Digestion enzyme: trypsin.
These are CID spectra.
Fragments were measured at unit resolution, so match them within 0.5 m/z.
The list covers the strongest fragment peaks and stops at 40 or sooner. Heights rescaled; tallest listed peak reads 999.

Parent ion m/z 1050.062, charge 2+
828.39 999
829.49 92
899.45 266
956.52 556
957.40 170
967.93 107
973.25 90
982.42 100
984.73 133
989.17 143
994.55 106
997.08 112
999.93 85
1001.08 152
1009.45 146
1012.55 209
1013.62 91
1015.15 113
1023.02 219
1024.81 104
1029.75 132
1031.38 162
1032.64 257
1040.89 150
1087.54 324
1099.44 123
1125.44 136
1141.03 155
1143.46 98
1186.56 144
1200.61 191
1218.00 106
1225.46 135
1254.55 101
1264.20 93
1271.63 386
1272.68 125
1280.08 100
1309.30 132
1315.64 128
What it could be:
1. LNTSAAILEVMGAPLAGTDVR (fairly high, 90%)
Mods: none
Monoisotopic mass: 2098.1092 Da
Bond coverage: 6 of 20
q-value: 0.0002
Order not fixed by the main ion series: L1-L8, P14-R21
Fragment annotation: 828.39 y8+ | 829.49 y8+ 13C | 899.45 y9+ | 956.52 y10+ | 957.40 y10+ 13C | 994.55 b10-H2O+ | 1012.55 b10+ | 1013.62 b10+ 13C | 1087.54 y11+ | 1186.56 y12+ | 1200.61 b12+ | 1271.63 b13+ | 1272.68 b13+ 13C | 1315.64 y13+